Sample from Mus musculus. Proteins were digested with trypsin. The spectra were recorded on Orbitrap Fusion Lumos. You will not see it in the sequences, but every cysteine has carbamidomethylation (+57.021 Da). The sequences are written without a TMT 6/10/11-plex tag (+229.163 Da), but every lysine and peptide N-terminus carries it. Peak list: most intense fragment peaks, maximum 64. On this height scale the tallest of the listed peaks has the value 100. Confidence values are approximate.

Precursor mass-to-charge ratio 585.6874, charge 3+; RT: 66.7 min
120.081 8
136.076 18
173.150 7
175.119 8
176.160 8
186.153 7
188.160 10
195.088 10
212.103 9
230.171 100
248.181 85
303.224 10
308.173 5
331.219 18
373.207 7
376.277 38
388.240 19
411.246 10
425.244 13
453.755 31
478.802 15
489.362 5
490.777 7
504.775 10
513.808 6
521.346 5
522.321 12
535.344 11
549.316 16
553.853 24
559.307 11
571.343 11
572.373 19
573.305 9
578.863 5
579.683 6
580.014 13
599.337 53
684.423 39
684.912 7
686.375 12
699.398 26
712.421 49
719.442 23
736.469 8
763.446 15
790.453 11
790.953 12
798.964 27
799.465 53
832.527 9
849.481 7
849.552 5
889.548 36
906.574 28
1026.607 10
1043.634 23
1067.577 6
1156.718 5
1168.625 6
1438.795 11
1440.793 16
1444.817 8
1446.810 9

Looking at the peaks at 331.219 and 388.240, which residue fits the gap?
A residue mass of 57.021, that of glycine (G), matches the observed gap of 57.021.

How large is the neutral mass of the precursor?
Evaluating 3 × (m/z − 1.00728) gives 1754.040 Da.

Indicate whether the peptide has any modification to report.
No, none to report.

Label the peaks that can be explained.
{"376.277": "y1", "736.469": "y4", "849.552": "y5", "906.574": "y6", "1043.634": "y7", "522.321": "y7 2+", "1156.718": "y8", "578.863": "y8 2+", "331.219": "b1", "388.240": "b2", "599.337": "b4", "712.421": "b5", "849.481": "b6", "425.244": "b6 2+", "453.755": "b7 2+", "572.373": "y3-NH3", "719.442": "y4-NH3", "832.527": "y5-NH3", "889.548": "y6-NH3", "1026.607": "y7-NH3", "513.808": "y7-NH3 2+", "303.224": "a1", "571.343": "a4", "684.423": "a5", "579.683": "p-H2O 3+", "580.014": "p-NH3 3+", "195.088": "int(HG)", "212.103": "int(PN)", "308.173": "int(LHG)", "120.081": "imm(F)", "230.171": "whole tag"}

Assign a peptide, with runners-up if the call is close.
TGPNLHGLFGRK, 0.99